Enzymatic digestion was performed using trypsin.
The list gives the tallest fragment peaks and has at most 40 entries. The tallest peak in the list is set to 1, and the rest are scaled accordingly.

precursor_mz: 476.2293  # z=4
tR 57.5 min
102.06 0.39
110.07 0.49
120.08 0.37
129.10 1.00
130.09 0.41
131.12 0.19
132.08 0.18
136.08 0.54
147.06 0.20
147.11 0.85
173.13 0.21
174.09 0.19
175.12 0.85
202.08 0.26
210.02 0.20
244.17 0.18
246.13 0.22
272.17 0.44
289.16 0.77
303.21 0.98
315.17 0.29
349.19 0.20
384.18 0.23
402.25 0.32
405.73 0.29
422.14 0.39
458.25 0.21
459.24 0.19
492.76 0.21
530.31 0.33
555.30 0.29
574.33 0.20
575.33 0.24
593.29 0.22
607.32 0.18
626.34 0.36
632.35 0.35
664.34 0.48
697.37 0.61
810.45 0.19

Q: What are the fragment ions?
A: 175.12 is y1 | 303.21 is y2 | 555.30 is y4 | 626.34 is y5 | 697.37 is y6 | 349.19 is y6²⁺ | 810.45 is y7 | 405.73 is y7²⁺ | 492.76 is y8²⁺ | 593.29 is y10²⁺ | 202.08 is b2 | 315.17 is b3 | 174.09 is a2 | 102.06 is imm E | 110.07 is imm H

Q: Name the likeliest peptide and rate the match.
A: NSLC(cam)IENSC(pam)IAAHDKR
Chance of being right: 90%
Could also be: -

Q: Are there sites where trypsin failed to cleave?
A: Yes; the enzyme missed 1, after K15.

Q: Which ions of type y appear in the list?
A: y1, y2, y4, y5, y6, y7, y8 and y10.

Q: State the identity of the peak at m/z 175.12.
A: It is y1 at m/z 175.12: the last residue (R), charge 1+.